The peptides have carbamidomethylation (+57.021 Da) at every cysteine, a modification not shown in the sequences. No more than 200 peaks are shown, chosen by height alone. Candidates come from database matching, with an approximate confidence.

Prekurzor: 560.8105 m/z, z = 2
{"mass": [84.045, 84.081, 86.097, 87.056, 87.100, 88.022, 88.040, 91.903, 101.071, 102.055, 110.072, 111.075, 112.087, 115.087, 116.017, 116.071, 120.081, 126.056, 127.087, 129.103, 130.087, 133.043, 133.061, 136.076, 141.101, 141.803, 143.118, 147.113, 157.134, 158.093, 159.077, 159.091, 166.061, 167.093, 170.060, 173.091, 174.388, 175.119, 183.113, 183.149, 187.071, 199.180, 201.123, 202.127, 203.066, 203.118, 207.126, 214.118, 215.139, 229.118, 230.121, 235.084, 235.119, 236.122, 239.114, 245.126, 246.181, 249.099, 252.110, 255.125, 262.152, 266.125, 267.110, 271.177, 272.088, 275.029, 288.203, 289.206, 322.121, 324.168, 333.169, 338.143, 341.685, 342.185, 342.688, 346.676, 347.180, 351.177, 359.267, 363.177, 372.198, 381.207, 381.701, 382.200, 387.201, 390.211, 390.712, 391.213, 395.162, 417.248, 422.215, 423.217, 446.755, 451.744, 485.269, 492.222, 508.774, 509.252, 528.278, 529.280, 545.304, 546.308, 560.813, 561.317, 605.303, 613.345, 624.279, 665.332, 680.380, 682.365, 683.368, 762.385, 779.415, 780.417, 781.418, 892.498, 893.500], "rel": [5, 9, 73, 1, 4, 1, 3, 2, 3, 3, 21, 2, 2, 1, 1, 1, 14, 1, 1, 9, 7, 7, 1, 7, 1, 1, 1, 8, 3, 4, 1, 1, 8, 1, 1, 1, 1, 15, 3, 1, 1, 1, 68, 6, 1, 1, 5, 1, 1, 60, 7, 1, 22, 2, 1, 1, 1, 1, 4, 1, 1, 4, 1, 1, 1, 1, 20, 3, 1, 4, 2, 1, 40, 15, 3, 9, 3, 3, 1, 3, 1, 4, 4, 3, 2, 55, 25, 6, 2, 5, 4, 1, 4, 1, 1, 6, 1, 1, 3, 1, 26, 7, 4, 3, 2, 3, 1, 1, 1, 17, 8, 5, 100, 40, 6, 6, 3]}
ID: DLLPHQELR (99%)
Mods: none
Chemical formula: C49H81N15O15
Bond coverage: 7 of 8
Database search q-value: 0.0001
Identified fragments: 175.12: y1; 288.20: y2; 417.25: y3; 545.30: y4; 682.37: y5; 341.69: y5++; 779.42: y6; 390.21: y6++; 892.50: y7; 446.76: y7++; 229.12: b2; 158.09: y1-NH3; 271.18: y2-NH3; 528.28: y4-NH3; 665.33: y5-NH3; 333.17: y5-NH3++; 762.39: y6-NH3; 381.21: y6-H2O++; 381.70: y6-NH3++; 88.04: a1; 201.12: a2; 560.81: prec++; 207.13: int. PH-CO; 235.12: int. PH; 266.13: int. HQ; 363.18: int. PHQ; 492.22: int. PHQE; 605.30: int. PHQEL; 84.05: imm. E-H2O; 86.10: imm. L/I; 101.07: imm. Q; 102.06: imm. E; 110.07: imm. H; 112.09: imm. R-NH3; 87.10: imm. L/I 13C; 111.08: imm. H 13C; 202.13: a2 13C; 230.12: b2 13C; 236.12: int. PH 13C; 289.21: y2 13C; 342.19: y5++ 13C; 342.69: y5++ 13C2; 382.20: y6-NH3++ 13C; 390.71: y6++ 13C; 391.21: y6++ 13C2; 529.28: y4-NH3 13C; 546.31: y4 13C; 561.32: prec++ 13C; 683.37: y5 13C; 780.42: y6 13C; 781.42: y6 13C2; 893.50: y7 13C

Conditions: The sample originates from Homo sapiens. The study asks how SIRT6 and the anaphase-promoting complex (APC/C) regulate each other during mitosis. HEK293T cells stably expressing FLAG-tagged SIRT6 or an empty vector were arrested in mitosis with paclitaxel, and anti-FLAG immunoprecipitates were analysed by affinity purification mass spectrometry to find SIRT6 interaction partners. Recorded for this sample: strain: HEK293T; material: cells; treatment: paclitaxel (mitotic arrest); time: mitosis; medium: DMEM with 10% fetal bovine serum; extract: anti-FLAG immunoprecipitation, in-gel digest. The protease here was trypsin. Acquired on Q Exactive HF with HCD.